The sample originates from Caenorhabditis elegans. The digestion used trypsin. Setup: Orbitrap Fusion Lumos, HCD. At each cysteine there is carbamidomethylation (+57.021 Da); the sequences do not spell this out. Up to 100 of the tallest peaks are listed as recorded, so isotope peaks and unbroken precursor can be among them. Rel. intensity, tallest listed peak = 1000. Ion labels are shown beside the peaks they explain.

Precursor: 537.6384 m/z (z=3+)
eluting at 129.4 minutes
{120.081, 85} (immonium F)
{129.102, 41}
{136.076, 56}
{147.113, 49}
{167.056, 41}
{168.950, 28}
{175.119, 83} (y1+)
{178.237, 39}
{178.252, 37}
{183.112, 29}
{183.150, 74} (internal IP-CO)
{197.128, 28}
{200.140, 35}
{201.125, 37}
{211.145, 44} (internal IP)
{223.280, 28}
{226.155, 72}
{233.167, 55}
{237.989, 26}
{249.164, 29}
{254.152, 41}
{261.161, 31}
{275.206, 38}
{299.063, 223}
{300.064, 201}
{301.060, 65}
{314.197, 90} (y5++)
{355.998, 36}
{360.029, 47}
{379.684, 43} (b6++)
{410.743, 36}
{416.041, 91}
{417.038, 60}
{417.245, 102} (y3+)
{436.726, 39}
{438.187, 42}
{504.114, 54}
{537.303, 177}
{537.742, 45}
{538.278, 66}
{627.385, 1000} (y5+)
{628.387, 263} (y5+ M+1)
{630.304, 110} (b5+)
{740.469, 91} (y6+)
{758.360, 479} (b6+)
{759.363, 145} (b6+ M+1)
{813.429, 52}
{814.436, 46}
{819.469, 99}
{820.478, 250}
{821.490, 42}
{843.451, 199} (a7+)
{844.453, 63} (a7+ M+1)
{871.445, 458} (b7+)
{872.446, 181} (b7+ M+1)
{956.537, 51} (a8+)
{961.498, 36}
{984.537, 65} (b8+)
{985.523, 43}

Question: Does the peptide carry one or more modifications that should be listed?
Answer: No, nothing to report.

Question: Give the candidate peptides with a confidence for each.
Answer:
* RPNFDQIIPILER (confident, 99%)

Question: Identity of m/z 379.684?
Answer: You are looking at b6++ at m/z 379.684, which corresponds to the first 6 residues (RPNFDQ), charge 2+.

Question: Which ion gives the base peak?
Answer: The identity of the m/z 627.385 peak is y5+: the last 5 residues (PILER), charge 1+.

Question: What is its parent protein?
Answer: Integrin-linked protein kinase homolog pat-4 (pat-4, Q9TZC4), residues 451 to 463.

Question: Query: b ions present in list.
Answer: b5, b6, b7 and b8.